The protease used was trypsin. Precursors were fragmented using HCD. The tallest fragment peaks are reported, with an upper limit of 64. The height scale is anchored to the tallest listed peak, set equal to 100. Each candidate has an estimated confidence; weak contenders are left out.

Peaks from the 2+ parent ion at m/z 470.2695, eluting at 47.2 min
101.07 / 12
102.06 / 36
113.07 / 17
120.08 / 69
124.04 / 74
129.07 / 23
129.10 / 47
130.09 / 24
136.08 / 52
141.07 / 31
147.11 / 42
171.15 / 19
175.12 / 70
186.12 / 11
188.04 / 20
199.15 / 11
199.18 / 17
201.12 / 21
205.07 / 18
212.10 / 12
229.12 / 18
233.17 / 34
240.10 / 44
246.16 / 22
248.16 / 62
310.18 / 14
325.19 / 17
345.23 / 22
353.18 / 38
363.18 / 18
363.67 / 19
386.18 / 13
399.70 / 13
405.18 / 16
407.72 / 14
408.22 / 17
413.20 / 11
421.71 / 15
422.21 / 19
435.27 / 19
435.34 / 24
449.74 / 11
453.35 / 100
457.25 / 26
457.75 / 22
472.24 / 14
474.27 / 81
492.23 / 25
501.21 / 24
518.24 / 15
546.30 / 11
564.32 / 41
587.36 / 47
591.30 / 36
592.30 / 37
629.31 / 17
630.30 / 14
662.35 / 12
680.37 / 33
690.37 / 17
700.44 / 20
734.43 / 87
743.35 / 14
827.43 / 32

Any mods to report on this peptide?
Yes. To be listed: cyclisation to pyroglutamate on the N-terminus.

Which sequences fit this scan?
[Gln->pyro-Glu]-QQLIEVAR
Estimated confidence: 0.99

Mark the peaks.
* 101.07 = Imm-Q
* 102.06 = Imm-E
* 175.12 = y1
* 212.10 = a2
* 229.12 = y4-NH3^2
* 240.10 = b2
* 246.16 = y2
* 325.19 = a3
* 345.23 = y3
* 353.18 = b3
* 474.27 = y4
* 587.36 = y5
* 700.44 = y6
Apparently also in the isolation window: RNDDKNVVEIVVEDTK, charge 4, m/z 469.00; its peaks: y1 147.11, y2 248.16, b3 386.18, y4 492.23, b4 501.21, y5 591.30, b5 629.31, y6 690.37, b6 743.35